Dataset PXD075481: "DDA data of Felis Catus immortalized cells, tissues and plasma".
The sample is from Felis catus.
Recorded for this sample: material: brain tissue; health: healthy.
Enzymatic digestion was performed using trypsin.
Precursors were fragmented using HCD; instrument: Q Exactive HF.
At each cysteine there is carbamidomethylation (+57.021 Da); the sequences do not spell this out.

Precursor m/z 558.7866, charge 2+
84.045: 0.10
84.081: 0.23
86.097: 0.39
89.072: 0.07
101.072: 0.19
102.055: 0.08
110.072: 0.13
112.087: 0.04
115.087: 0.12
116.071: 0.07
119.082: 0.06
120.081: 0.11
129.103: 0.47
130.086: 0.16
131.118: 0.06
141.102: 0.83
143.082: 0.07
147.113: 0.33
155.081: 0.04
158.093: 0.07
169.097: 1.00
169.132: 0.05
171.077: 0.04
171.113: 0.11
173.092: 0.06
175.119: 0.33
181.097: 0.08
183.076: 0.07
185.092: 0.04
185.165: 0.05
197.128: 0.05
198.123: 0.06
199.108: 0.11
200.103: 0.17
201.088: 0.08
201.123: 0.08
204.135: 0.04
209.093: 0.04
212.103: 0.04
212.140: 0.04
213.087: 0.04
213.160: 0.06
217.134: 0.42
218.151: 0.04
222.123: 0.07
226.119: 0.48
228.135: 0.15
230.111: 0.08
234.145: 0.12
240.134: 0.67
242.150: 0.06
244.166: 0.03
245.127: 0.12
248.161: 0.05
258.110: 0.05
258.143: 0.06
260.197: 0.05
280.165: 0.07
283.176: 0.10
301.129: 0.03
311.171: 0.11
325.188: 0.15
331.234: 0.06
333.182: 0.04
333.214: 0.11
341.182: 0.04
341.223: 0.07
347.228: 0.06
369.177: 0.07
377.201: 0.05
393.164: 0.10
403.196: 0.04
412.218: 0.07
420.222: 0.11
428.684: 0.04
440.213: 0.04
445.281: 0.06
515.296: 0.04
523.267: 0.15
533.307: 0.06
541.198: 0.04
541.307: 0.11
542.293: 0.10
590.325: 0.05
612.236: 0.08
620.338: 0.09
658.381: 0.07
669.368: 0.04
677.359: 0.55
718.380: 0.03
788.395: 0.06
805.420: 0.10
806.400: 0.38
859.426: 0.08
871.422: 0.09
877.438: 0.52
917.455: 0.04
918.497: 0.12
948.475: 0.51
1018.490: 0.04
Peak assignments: 84.045 immonium E-H2O, 86.097 immonium L/I, 102.055 immonium E, 112.087 immonium R-NH3, 115.087 internal AA-CO, 141.102 a2, 143.082 internal AA, 158.093 y1-NH3, 169.097 b2, 173.092 internal AE-CO, 175.119 y1, 183.076 internal AE-H2O, 201.088 internal AE, 201.123 internal SL, 212.140 a3, 222.123 b3-H2O, 240.134 b3, 258.110 internal AEG, 258.143 internal GSL, 283.176 a4, 311.171 b4, 369.177 internal PAAE, 403.196 y4-NH3, 412.218 a5, 420.222 y4, 440.213 b5, 515.296 y5-H2O, 523.267 y11++, 533.307 y5, 620.338 y6, 677.359 y7, 788.395 y8-H2O, 806.400 y8, 859.426 y9-H2O, 877.438 y9, 948.475 y10
Best candidate: APAAEGSLSGTR
Assignment confidence: confident
Not ruled out: none
Modified residues: none
Formula: C45H77N15O18
Monoisotopic mass: 1115.5571 Da
Cleavages seen: 9 of 11
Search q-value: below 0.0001
From protein: Rab-GAP TBC domain-containing protein (TBC1D10A, A0ABI7YQQ4)
Taxon: Felis catus
Neutral mass: 1115.559 Da